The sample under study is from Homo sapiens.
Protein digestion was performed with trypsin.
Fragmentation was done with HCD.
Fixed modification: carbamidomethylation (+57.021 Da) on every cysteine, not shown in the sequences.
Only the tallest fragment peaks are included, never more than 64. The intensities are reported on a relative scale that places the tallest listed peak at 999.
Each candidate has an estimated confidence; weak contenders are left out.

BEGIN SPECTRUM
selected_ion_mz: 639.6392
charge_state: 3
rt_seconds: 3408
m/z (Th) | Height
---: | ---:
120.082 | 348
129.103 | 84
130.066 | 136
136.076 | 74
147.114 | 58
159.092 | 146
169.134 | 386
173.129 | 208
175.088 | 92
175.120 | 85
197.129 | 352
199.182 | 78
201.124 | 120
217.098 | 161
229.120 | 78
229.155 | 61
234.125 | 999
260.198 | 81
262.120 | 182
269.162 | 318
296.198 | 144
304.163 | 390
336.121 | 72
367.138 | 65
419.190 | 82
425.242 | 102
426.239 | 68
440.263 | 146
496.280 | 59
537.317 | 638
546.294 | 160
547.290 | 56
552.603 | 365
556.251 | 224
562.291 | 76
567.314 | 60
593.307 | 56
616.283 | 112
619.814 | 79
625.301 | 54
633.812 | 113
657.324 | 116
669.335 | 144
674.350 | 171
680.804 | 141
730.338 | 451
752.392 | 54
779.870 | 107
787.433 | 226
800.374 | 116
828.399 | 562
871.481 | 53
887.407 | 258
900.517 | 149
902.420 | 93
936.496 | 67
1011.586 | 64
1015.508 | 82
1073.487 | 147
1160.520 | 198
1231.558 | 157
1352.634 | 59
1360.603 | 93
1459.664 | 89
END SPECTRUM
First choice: NFPVVEASWSMLHDER, 99%
Mods: none; Molecular formula: C85H125N23O26S; Calculated monoisotopic mass: 1915.8887 Da; Explained intensity: 62%; Backbone bonds with an ion: 14 of 15; Species: Homo sapiens; Precursor neutral mass: 1915.896 Da
Peak assignments:
m/z 175.12: y1
m/z 304.16: y2
m/z 419.19: y3
m/z 556.25: y4
m/z 669.34: y5
m/z 800.37: y6
m/z 887.41: y7
m/z 1073.49: y8
m/z 1160.52: y9
m/z 1231.56: y10
m/z 616.28: y10²⁺
m/z 1360.60: y11
m/z 680.80: y11²⁺
m/z 1459.66: y12
m/z 730.34: y12²⁺
m/z 779.87: y13²⁺
m/z 828.40: y14²⁺
m/z 552.60: y14³⁺
m/z 262.12: b2
m/z 234.13: a2
m/z 169.13: int PV-CO
m/z 197.13: int PV
m/z 201.12: int VE-CO
m/z 229.12: int VE
m/z 296.20: int PVV
m/z 425.24: int PVVE
m/z 496.28: int PVVEA
m/z 120.08: imm. F
m/z 159.09: imm. W